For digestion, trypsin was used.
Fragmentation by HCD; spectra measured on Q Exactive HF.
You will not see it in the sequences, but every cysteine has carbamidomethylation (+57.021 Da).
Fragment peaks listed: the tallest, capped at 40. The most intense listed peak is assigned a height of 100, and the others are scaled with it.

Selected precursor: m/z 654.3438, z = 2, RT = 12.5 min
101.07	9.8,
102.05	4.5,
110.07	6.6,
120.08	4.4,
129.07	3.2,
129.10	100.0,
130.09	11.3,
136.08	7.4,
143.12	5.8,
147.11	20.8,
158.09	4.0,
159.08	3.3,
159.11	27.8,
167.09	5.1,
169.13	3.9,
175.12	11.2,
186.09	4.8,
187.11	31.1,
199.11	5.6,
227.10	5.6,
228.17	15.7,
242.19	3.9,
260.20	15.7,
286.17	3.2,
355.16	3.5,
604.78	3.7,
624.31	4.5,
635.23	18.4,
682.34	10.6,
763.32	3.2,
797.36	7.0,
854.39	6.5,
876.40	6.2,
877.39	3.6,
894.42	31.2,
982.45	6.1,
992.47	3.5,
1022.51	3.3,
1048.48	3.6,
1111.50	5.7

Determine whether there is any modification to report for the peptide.
Yes, namely deamidation on N6.

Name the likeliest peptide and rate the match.
SVVKPN[Deamidated]SYGDIK (0.98)

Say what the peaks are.
y1-H2O 129.10, y1-NH3 130.09, imm(Y) 136.08, y1 147.11, a2 159.11, b2 187.11, internal-VK 228.17, y2-H2O 242.19, y2 260.20, b3 286.17, internal-PN[Deamidated]SYGD 635.23, y6 682.34, y7 797.36, y8-H2O 876.40, y8-NH3 877.39, y8 894.42, y9 1022.51, b10 1048.48

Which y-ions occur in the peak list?
y1, y2, y6, y7, y8 and y9.

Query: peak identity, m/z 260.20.
The m/z 260.20 peak is y2, meaning the last 2 residues (IK), charge 1+.

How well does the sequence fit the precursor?
Calc. m/z 654.3457, error -2.9 ppm.